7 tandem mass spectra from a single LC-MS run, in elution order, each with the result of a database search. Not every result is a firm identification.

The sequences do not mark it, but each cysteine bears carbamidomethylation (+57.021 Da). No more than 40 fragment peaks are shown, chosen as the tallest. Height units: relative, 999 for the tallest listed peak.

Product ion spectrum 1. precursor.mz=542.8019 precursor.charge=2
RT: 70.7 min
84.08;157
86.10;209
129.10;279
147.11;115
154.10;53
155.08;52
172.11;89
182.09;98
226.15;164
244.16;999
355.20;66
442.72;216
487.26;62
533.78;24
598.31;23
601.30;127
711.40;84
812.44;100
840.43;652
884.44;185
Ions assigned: 147.11 is y1 +K, 244.16 is y2 +P, 598.31 is b5, 711.40 is b6 +I, 840.43 is b7 +E, 129.10 is y1-18, 226.15 is y2-18, 355.20 is y3-18, 812.44 is a7, 84.08 is Imm-K-17, 86.10 is Imm-L/I
Plausible peptides:
#1 RPSAWIEPK via the M+1 peak, 99%
Taxon: Pseudomonas putida

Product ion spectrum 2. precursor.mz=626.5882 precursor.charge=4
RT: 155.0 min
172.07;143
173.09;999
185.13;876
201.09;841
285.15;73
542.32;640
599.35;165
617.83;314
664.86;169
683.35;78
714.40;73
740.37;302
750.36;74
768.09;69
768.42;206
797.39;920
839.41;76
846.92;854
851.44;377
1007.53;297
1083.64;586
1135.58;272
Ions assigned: 1083.64 is y10, 542.32 is y10^2, 599.35 is y11^2 +N, 664.86 is y12^2 +M, 714.40 is y13^2 +V, 768.09 is y21^3, 201.09 is b2 +AE, 750.36 is b14-17^2, 173.09 is a2, 185.13 is internal LA, 768.42 is y21^3 iso1
Plausible peptides:
#1 AEASLKEQAFVMNPEIKVGELAK via the M+1 peak, 60%
#2 anything else, 40%

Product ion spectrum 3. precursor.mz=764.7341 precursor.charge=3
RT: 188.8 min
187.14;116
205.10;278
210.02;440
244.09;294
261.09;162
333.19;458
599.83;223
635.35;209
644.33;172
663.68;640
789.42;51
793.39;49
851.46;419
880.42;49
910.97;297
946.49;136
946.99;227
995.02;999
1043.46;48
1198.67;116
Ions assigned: 333.19 is y3 +GTR, 644.33 is y6 +PVN[+0.9840], 789.42 is y14^2, 910.97 is y16^2 +GW, 946.49 is y17^2 +A, 995.02 is y18^2 +P, 663.68 is y18^3, 205.10 is b2 +FG, 946.99 is y17^2 iso1
Plausible peptides:
#1 FGVPAGWLDADRHILPVN[+0.9840]GTR, 90%
Taxon: Pseudomonas putida

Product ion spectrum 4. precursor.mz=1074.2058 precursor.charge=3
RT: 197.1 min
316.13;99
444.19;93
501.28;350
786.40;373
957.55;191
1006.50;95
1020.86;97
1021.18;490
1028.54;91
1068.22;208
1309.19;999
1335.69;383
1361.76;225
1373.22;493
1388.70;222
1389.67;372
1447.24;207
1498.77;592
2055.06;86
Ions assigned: 957.55 is y8, 1335.69 is y12, 1498.77 is y13 +Y, 2055.06 is y18, 1309.19 is y23^2, 1373.22 is y25^2 +GA, 1020.86 is y28^3 +PAM[+15.9949], 1389.67 is b14, 316.13 is internal PAM[+15.9949], 444.19 is internal PAM[+15.9949]GA, 1021.18 is y28^3 iso1
Plausible peptides:
#1 GTPAM[+15.9949]GAPNLTHPQAFIYGSSFAQLQQTIR via the M+2 peak, 60%
#2 anything else, 40%

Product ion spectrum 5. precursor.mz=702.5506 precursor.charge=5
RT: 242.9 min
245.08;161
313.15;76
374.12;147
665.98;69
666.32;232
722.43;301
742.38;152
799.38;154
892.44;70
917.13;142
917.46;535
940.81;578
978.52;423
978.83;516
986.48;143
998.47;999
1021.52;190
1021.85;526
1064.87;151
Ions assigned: 742.38 is y12^2, 799.38 is y13^2 +N, 892.44 is y14^2 +W, 998.47 is y16^2 +PD, 665.98 is y16^3, 917.13 is y22^3, 940.81 is y23^3 +A, 978.52 is y24^3 +L, 1021.52 is y25^3 +E, 245.08 is internal DE, 374.12 is internal DEE, 666.32 is y16^3 iso1, 1021.85 is y25^3 iso1
Plausible peptides:
#1 VTDEELAELIREIPDWNIEVRDGHMELER via the M+2 peak, 90%
Taxon: Pseudomonas putida

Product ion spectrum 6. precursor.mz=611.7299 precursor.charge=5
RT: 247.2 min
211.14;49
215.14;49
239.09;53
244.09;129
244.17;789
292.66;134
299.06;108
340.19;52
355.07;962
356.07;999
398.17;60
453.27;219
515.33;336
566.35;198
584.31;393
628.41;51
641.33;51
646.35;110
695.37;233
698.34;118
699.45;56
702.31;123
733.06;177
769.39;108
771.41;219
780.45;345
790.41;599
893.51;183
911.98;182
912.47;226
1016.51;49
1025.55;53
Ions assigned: 244.17 is y2 +PK, 641.33 is y6, 698.34 is y7 +G, 769.39 is y8 +A, 211.14 is b2 +IP, 453.27 is b4 +LE, 566.35 is b5 +L, 780.45 is b7 +VD, 340.19 is internal PLE, 398.17 is internal PAND
Plausible peptides:
#1 IPLELVDVADQLKDVDFKVFAGPANDPK via the M+1 peak, 90%
Taxon: Pseudomonas putida

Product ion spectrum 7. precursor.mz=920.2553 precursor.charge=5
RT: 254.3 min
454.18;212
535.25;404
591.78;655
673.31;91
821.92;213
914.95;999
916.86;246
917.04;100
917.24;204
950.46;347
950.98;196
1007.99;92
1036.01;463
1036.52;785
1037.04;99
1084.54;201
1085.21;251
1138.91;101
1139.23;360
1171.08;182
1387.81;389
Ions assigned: 821.92 is y13^2, 950.46 is y16^2 +AGE, 1036.01 is y18^2 +GN, 1084.54 is y28^3, 1138.91 is y29^3 +Y, 535.25 is b9^2, 591.78 is b10^2 +L, 673.31 is b11^2 +Y, 914.95 is b15^2, 1171.08 is b19^2, 1036.52 is y18^2 iso1
Plausible peptides:
#1 AQERHEFGNLYEQLLRDLQNAGNAGEFYTPRPVTEFMVR via the M+1 peak, 55%
#2 anything else, 45%

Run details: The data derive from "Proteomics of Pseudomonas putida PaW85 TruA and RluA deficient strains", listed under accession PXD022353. organism=Pseudomonas putida KT2440. Cells grown in M9 glucose + casamino acids to mid-log (OD580 ~1.0); whole-cell proteome trypsin digested; label-free LC-MS/MS on Agilent 1200 nanoLC with LTQ Orbitrap XL; MaxQuant/Perseus quantification. The protease here was trypsin. The measurements were made on LTQ Orbitrap XL.